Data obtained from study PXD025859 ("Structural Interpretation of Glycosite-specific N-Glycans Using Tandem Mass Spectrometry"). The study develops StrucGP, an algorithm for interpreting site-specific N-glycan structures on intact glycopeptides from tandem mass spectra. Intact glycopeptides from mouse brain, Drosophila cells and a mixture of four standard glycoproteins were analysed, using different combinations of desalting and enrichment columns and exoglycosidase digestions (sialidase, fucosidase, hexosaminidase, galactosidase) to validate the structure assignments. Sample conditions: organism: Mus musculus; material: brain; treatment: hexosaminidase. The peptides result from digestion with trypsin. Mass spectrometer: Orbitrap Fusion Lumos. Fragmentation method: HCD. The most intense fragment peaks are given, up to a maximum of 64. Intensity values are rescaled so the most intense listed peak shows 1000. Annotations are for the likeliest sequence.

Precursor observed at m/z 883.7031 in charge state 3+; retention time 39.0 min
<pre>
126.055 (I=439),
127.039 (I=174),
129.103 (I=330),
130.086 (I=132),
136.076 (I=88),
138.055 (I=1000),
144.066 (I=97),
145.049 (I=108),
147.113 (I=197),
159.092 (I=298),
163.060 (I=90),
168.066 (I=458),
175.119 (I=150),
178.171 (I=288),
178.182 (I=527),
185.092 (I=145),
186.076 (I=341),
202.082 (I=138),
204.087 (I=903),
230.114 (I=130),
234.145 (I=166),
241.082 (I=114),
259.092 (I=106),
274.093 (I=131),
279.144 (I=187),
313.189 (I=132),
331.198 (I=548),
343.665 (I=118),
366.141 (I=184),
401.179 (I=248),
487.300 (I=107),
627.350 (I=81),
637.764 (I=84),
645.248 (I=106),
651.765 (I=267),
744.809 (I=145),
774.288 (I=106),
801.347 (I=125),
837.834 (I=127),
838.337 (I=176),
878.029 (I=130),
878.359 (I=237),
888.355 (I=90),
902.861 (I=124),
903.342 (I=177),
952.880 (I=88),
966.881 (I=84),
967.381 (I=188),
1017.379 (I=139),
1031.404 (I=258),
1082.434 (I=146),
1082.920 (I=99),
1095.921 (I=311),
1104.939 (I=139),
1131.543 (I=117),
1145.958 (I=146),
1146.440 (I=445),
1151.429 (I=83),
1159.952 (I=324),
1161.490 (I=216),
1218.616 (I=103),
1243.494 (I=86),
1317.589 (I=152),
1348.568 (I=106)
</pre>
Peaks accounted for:
m/z 331.198: y3
m/z 129.103: y1-H2O
m/z 1159.952: b18(2+)
m/z 1095.921: b17(2+)
m/z 159.092: immonium W
m/z 651.765: b10(2+)
m/z 1031.404: b16(2+)
m/z 401.179: b6(2+)
m/z 878.359: precursor-NH3(3+) 13C
m/z 1161.490: y10
m/z 147.113: y1
m/z 967.381: b15(2+) 13C
m/z 279.144: b4(2+)
m/z 838.337: b13(2+) 13C
m/z 234.145: y2
m/z 744.809: b11(2+)
m/z 130.086: y1-NH3
m/z 313.189: y3-H2O
m/z 878.029: precursor-NH3(3+)
m/z 837.834: b13(2+)
m/z 801.347: b6
m/z 343.665: b5(2+)
m/z 966.881: b15(2+)
m/z 1151.429: b18-NH3(2+)
Shortlist:
  RREDEDEENEWGEEEEEQPSK, near certain
Modifications: none
Formula: C106H157N31O49
Monoisotopic mass: 2648.0746 Da
Error: +4.8 ppm
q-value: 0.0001
From protein: Spliceosome associated factor 3, U4/U6 recycling protein (Sart3, Q9JLI8)
Protein's organism: Mus musculus
Precursor neutral mass: 2648.087 Da
Order not fixed by the main ion series: R1-D4, E7-E10, G12-E13